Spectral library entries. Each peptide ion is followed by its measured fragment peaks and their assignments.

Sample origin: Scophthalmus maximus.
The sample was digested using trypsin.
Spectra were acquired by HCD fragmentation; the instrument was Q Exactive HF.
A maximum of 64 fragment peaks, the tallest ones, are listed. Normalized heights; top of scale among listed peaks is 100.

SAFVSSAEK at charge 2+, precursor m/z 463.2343
[110.071] 60, [112.087] 4, [120.081] 100 F immonium, [129.102] 28 y(1)-H2O+, [130.086] 12 y(1)-NH3+,
[131.081] 77 a(2)+, [133.060] 4, [136.076] 21, [143.118] 4, [145.060] 4,
[147.113] 23 y(1)+, [157.133] 4, [158.092] 5, [159.076] 37 b(2)+, [166.085] 5,
[175.119] 28, [186.086] 5, [187.143] 9, [191.118] 9 int AF-CO, [193.096] 6,
[195.089] 11, [219.113] 5 int AF, [219.148] 29 int FV-CO, [247.144] 8 int FV, [251.150] 4,
[258.144] 7 y(2)-H2O+, [261.123] 5, [262.139] 4, [276.155] 6 y(2)+, [278.153] 6 a(3)+,
[306.145] 17 b(3)+, [322.186] 7, [338.181] 11, [347.190] 6 y(3)+, [363.685] 4,
[375.148] 4 int SSAE, [384.201] 4 y(7)++, [434.228] 11 y(4)+, [446.208] 6, [454.227] 6 precursor-H2O++,
[454.733] 11, [455.224] 7, [458.214] 4, [521.257] 78 y(5)+, [533.279] 7,
[562.256] 5, [587.258] 7, [611.785] 7, [620.324] 54 y(6)+, [635.312] 6,
[647.319] 5, [648.323] 5, [671.308] 7, [675.356] 8, [696.355] 7,
[706.341] 5, [731.404] 10, [742.328] 6, [751.360] 4, [767.394] 68 y(7)+,
[783.380] 5, [788.427] 31, [799.373] 7, [838.429] 5 y(8)+
Match confidence: almost certain

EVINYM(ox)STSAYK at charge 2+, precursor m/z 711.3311
[110.071] 16, [120.081] 41, [129.102] 21 y(1)-H2O+, [130.066] 6, [130.086] 7 y(1)-NH3+,
[136.076] 12 Y immonium, [147.113] 19 y(1)+, [159.092] 52, [175.119] 11, [183.113] 15,
[201.123] 66 a(2)+, [207.113] 12, [211.108] 14 b(2)-H2O+, [228.134] 16, [229.118] 58 b(2)+,
[230.118] 7, [272.129] 8, [310.177] 10 y(2)+, [324.193] 6 b(3)-H2O+, [342.203] 7 b(3)+,
[385.175] 34, [406.189] 9, [468.246] 7 y(4)+, [469.699] 6, [483.719] 7 y(8)++,
[543.246] 20, [569.291] 7 y(5)+, [597.774] 18, [656.325] 28 y(6)+, [672.292] 13,
[679.864] 8, [680.828] 8, [694.324] 8, [702.330] 10 precursor-H2O++, [702.839] 11,
[739.365] 13 y(7)-CH4SO+, [769.341] 100, [782.369] 11, [803.358] 27 y(7)+, [900.400] 8,
[902.421] 13 y(8)-CH4SO+, [950.432] 11, [950.930] 14, [966.423] 30 y(8)+, [976.431] 7,
[979.477] 8, [993.948] 15, [994.456] 21, [1016.462] 15 y(9)-CH4SO+, [1017.463] 19 y(9)-CH4SO+ 13C,
[1063.442] 8 y(9)-NH3+, [1078.481] 17, [1080.466] 40 y(9)+, [1081.460] 48 y(9)+ 13C, [1091.435] 6,
[1129.561] 6, [1161.517] 10, [1179.533] 25, [1192.546] 6, [1193.549] 18 y(10)+,
[1194.559] 19 y(10)+ 13C, [1195.544] 9, [1365.618] 7, [1366.618] 7
Match confidence: highly likely

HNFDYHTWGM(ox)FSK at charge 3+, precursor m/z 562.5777
[110.071] 100 H immonium, [120.081] 5 F immonium, [129.102] 9 y(1)-H2O+, [130.086] 3 y(1)-NH3+, [136.076] 4 Y immonium,
[138.066] 7, [143.118] 3, [147.112] 5 y(1)+, [171.113] 2, [173.129] 2,
[175.119] 7, [215.115] 2, [221.104] 3, [223.156] 9, [225.961] 2,
[232.141] 4, [234.146] 2 y(2)+, [239.114] 19, [249.099] 10, [251.150] 8,
[252.108] 4 b(2)+, [267.109] 55, [286.139] 2, [301.128] 2, [345.223] 5,
[354.140] 5, [380.211] 2, [381.211] 3 y(3)+, [398.221] 2, [399.226] 2,
[407.668] 2 b(6)++, [458.309] 2, [467.223] 3, [511.782] 3, [514.205] 5 b(4)+,
[529.348] 10, [541.246] 3 precursor-CH4SO+++, [541.574] 2, [544.796] 9, [553.802] 17,
[556.577] 4 precursor-H2O+++, [585.268] 3 y(5)+, [596.269] 3, [649.281] 2, [658.389] 10,
[667.304] 4, [677.271] 4 b(5)+, [707.353] 2 y(6)-CH4SO+, [725.398] 3, [726.394] 7,
[771.350] 2 y(6)+, [771.484] 10, [772.478] 4, [780.391] 5, [808.399] 4 y(7)-CH4SO+,
[840.492] 3, [858.505] 84, [872.442] 6, [873.464] 16, [925.508] 4,
[969.535] 4, [986.547] 4, [987.547] 48, [997.531] 2
Match confidence: almost certain

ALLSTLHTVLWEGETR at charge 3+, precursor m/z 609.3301
[110.072] 29 H immonium, [120.081] 29, [129.102] 19, [130.066] 11, [136.076] 13,
[147.113] 15, [157.134] 100 a(2)+, [159.091] 21 W immonium, [173.128] 10, [175.119] 14 y(1)+,
[185.092] 10, [185.129] 41 b(2)+, [225.979] 13, [233.167] 9, [240.173] 9,
[284.164] 9, [419.257] 8, [462.231] 26 y(4)+, [470.764] 9, [496.272] 11,
[591.284] 25, [605.310] 11 y(10)-H2O++, [614.310] 22 y(10)++, [755.896] 11 y(13)-H2O++, [764.891] 24 y(13)++,
[777.355] 28 y(6)+, [805.890] 11, [806.382] 15, [812.422] 24 y(14)-H2O++, [821.435] 49 y(14)++,
[869.491] 12, [890.440] 38 y(7)+, [989.502] 16 y(8)+, [1090.563] 30 y(9)+, [1227.609] 11 y(10)+,
[1228.623] 14 y(10)+ 13C
Match confidence: almost certain